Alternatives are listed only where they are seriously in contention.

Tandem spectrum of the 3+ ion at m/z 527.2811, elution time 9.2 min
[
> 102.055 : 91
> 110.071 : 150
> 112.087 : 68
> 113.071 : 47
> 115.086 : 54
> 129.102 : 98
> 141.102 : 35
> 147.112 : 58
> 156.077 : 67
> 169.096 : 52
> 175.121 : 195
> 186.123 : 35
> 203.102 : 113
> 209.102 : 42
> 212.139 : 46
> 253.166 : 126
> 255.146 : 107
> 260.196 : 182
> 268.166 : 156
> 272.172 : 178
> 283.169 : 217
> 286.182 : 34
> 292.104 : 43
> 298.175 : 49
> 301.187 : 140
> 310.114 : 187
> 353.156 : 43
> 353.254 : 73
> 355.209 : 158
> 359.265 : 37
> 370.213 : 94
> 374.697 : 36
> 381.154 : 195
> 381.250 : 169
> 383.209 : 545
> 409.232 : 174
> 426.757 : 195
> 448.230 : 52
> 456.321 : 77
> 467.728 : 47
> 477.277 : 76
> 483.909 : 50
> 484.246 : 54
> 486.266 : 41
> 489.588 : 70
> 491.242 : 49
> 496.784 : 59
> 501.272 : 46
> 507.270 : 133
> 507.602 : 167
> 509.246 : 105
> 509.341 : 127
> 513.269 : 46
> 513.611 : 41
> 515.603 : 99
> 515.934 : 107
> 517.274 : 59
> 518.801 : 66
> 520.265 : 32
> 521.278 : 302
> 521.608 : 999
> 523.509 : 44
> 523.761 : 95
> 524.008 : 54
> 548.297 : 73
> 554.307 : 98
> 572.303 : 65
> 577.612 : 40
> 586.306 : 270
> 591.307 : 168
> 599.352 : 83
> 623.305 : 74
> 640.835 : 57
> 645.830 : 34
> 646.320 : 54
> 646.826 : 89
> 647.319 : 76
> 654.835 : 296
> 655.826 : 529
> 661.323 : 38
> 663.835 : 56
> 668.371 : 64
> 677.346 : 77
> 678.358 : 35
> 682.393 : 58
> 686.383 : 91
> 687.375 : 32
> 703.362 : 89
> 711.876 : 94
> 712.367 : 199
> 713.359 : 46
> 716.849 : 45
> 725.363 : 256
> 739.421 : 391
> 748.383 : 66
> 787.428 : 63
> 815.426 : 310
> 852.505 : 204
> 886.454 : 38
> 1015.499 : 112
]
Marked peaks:
mz,ion
521.608,prec-NH3^3+
383.209,y6^2+
655.826,y11^2+
815.426,b7
521.278,prec-H2O^3+
654.835,b11^2+
586.306,b10^2+
725.363,y12-NH3^2+
283.169,y4^2+
175.121,y1
272.172,y2
409.232,y3
591.307,y10^2+
110.071,imm H
253.166,b2-NH3
1015.499,b9
255.146,y2-NH3
102.055,imm E
686.383,b6
646.826,y11-H2O^2+
703.362,b12^2+
599.352,b5
677.346,y5-NH3
647.319,y11-NH3^2+
489.588,y12^3+
112.087,imm R-NH3
748.383,y6-NH3
668.371,b6-H2O
787.428,a7
646.320,b11-NH3^2+
491.242,y8^2+
486.266,b4
886.454,b8
374.697,y6-NH3^2+
645.830,b11-H2O^2+
520.265,internal ERHP
Best hit: IRESLSEAERHPR
P(correct): 99%
Other candidates: none
Mods: none | Formula: C65H110N24O22 | Precursor error: -0.7 ppm | Intensity explained: 52% | Species: Akkermansia muciniphila

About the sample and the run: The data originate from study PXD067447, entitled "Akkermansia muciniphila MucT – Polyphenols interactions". organism=Akkermansia muciniphila ATCC BAA-835. Conditions of this sample: strain: MucT (ATCC BAA-835); material: cells; medium: basal medium; treatment: vehicle control; time: 21 h. Cleaved with trypsin. Spectra were acquired by HCD fragmentation; the instrument was Orbitrap Exploris 480.